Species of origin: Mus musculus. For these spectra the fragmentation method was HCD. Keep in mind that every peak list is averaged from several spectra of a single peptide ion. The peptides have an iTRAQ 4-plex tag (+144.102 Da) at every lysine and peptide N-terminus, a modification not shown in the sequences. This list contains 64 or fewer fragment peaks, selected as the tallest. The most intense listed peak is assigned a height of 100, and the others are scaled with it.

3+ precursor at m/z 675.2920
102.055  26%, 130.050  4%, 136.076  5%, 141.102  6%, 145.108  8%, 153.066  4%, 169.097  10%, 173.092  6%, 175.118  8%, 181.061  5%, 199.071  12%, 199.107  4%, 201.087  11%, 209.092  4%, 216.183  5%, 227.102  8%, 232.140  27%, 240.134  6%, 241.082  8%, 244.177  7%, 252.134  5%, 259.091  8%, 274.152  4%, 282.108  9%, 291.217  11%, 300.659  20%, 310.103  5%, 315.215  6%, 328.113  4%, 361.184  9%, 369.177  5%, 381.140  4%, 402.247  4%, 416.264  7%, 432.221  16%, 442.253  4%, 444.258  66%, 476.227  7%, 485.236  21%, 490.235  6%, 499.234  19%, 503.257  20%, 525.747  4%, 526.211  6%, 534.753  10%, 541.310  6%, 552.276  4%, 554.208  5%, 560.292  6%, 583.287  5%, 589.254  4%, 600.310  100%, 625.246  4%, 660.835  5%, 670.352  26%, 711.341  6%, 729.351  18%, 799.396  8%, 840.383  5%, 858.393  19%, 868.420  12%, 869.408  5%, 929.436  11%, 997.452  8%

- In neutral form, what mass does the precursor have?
  The calculation (m/z − 1.00728) × 3 returns 2022.854 Da.

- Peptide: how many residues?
  Residues: 17.

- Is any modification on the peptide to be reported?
  Yes. Modification list: phosphorylation on S7.

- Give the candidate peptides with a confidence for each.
  VAEPEES(ph)EAEEPAAEGR (prob. 99%)

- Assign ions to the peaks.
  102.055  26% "imm(E)", 130.050  4% "unassigned", 136.076  5% "unassigned", 141.102  6% "internal-PA-CO", 145.108  8% "whole tag", 153.066  4% "unassigned", 169.097  10% "internal-PA", 173.092  6% "internal-AE-CO", 175.118  8% "y1", 181.061  5% "unassigned", 199.071  12% "unassigned", 199.107  4% "internal-EP-CO", 201.087  11% "internal-AE", 209.092  4% "internal-EP-H2O", 216.183  5% "a1", 227.102  8% "internal-EP", 232.140  27% "y2", 240.134  6% "internal-PAA", 241.082  8% "internal-EE-H2O", 244.177  7% "b1", 252.134  5% "y5 2+", 259.091  8% "internal-EE", 274.152  4% "unassigned", 282.108  9% "unassigned", 291.217  11% "unassigned", 300.659  20% "y6 2+", 310.103  5% "unassigned", 315.215  6% "b2", 328.113  4% "unassigned", 361.184  9% "y3", 369.177  5% "internal-EPAA", 381.140  4% "unassigned", 402.247  4% "unassigned", 416.264  7% "a3", 432.221  16% "y4", 442.253  4% "unassigned", 444.258  66% "b3", 476.227  7% "unassigned", 485.236  21% "unassigned", 490.235  6% "unassigned", 499.234  19% "unassigned", 503.257  20% "y5", 525.747  4% "unassigned", 526.211  6% "unassigned", 534.753  10% "unassigned", 541.310  6% "b4", 552.276  4% "unassigned", 554.208  5% "unassigned", 560.292  6% "unassigned", 583.287  5% "y6-NH3", 589.254  4% "unassigned", 600.310  100% "y6", 625.246  4% "unassigned", 660.835  5% "unassigned", 670.352  26% "b5", 711.341  6% "y7-H2O", 729.351  18% "y7", 799.396  8% "b6", 840.383  5% "y8-H2O", 858.393  19% "y8", 868.420  12% "b7-H3PO4", 869.408  5% "unassigned", 929.436  11% "y9", 997.452  8% "b8-H3PO4"

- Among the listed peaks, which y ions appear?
  y1, y2, y3, y4, y5, y6, y7, y8 and y9.